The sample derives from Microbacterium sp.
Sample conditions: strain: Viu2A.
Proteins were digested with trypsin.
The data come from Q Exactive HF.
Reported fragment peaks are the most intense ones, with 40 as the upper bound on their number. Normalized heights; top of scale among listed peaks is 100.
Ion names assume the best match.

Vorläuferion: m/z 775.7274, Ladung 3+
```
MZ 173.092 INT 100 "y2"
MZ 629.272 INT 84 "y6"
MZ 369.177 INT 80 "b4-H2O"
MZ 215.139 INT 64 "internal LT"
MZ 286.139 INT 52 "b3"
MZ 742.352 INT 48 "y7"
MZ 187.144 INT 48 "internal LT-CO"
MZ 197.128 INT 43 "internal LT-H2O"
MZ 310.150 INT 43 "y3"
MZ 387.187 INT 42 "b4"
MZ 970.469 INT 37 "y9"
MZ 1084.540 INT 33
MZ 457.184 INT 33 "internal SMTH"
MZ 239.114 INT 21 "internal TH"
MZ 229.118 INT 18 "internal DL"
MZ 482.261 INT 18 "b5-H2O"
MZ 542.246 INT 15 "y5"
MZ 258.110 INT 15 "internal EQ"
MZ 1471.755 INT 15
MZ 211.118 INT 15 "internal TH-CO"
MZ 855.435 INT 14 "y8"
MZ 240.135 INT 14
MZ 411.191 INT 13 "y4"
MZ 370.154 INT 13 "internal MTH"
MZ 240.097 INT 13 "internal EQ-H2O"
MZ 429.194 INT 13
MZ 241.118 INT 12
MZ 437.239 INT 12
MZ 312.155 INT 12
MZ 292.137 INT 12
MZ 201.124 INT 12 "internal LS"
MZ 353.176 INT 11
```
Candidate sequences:
1. GDLTLEQLDEKLDLLSMTHPG, 0.99
Modifications: none
Formula: C100H165N25O36S
Error: +1.5 ppm
Bond coverage: 10 of 20
Neutral mass: 2324.160 Da
Stretches of unproven order: G1-L3, L5-L12, P20-G21